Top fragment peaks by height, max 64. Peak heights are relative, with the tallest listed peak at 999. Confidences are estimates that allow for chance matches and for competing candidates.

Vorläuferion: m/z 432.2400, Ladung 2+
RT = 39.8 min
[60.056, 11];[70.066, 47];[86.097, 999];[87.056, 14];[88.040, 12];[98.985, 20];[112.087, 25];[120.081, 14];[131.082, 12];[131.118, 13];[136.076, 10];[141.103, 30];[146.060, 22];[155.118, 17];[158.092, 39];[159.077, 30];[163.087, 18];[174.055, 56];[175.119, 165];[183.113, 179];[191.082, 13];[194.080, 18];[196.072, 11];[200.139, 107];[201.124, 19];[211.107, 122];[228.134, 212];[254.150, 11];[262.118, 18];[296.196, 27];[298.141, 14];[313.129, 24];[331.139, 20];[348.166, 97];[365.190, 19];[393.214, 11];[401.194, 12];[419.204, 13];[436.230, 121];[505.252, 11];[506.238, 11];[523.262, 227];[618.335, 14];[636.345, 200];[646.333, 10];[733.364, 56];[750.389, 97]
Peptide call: LNLSAW[Trp->Kynurenin]R - 90%
Modified residues: oxidation to kynurenine on W6; Elemental formula: C38H62N12O11; Calculated monoisotopic mass: 862.4661 Da; Mass error: -0.8 ppm; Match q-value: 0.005
Fragment matches:
[60.056, 11] "unknown";[70.066, 47] "unknown";[86.097, 999] "imm L/I";[87.056, 14] "imm N";[88.040, 12] "unknown";[98.985, 20] "unknown";[112.087, 25] "imm R-NH3";[120.081, 14] "unknown";[131.082, 12] "internal SA-CO";[131.118, 13] "unknown";[136.076, 10] "unknown";[141.103, 30] "unknown";[146.060, 22] "unknown";[155.118, 17] "unknown";[158.092, 39] "y1-NH3";[159.077, 30] "internal SA";[163.087, 18] "unknown";[174.055, 56] "unknown";[175.119, 165] "y1";[183.113, 179] "internal LS-H2O";[191.082, 13] "unknown";[194.080, 18] "unknown";[196.072, 11] "unknown";[200.139, 107] "a2";[201.124, 19] "internal LS";[211.107, 122] "b2-NH3";[228.134, 212] "b2";[254.150, 11] "unknown";[262.118, 18] "internal AW[Trp->Kynurenin]";[296.196, 27] "unknown";[298.141, 14] "unknown";[313.129, 24] "unknown";[331.139, 20] "unknown";[348.166, 97] "y2-NH3";[365.190, 19] "y2";[393.214, 11] "unknown";[401.194, 12] "unknown";[419.204, 13] "y3-NH3";[436.230, 121] "y3";[505.252, 11] "y4-H2O";[506.238, 11] "y4-NH3";[523.262, 227] "y4";[618.335, 14] "y5-H2O";[636.345, 200] "y5";[646.333, 10] "unknown";[733.364, 56] "y6-NH3";[750.389, 97] "y6"

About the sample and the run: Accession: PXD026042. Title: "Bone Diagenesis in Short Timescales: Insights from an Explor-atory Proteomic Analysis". Derived from Rattus rattus. Sample conditions: material: limb bone; extract: acid-insoluble guanidine hydrochloride extract. The digesting enzyme was trypsin. Measured on Q Exactive HF.